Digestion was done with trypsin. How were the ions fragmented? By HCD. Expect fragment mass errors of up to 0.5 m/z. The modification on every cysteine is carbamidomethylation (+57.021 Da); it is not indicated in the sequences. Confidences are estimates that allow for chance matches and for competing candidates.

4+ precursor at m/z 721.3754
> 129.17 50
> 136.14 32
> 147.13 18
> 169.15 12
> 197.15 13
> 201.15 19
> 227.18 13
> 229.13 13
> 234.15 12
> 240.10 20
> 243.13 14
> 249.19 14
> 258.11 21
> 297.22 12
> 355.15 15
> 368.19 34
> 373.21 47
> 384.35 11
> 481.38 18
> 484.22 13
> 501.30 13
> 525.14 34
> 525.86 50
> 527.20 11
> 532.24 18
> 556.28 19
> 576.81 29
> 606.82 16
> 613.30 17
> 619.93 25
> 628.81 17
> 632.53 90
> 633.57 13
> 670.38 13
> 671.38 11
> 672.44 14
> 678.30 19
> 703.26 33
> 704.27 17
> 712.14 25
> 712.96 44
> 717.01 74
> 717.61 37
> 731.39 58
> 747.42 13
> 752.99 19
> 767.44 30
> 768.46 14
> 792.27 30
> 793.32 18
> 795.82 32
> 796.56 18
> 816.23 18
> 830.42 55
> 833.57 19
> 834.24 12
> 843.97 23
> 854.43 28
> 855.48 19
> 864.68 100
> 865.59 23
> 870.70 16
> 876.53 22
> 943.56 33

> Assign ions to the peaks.
147.13 [y1 +K]; 234.15 [y2 +S]; 670.38 [y6]; 767.44 [y7 +P]; 384.35 [y7++]; 854.43 [y8 +S]; 525.86 [y10++ +PV]; 703.26 [y13++ +PEK]; 816.23 [y15++ +PE]; 864.68 [y16++ +P]; 576.81 [y16+++]; 752.99 [y21+++]; 795.82 [y22+++ +E]; 556.28 [y5-NH3]; 240.10 [b2-NH3]; 368.19 [b3-NH3]; 229.13 [a2]; 129.17 [y1-H2O or b2++]; 717.01 [parent-H2O++++]; 768.46 [y7 iso1]; 855.48 [y8 iso1]

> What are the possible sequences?
QQQLEEEAAKPPEPEKPVSPPPIESK (99%)

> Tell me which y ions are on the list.
y1, y2, y6, y7, y8, y10, y13, y15, y16, y21 and y22.

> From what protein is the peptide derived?
Nuclear receptor corepressor 2 (Ncor2, Q9WU42), residues 197 to 222.

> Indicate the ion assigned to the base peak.
Peak at m/z 864.68, assigned y16++: the last 16 residues (PPEPEKPVSPPPIESK), charge 2+.

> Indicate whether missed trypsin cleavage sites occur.
No, none.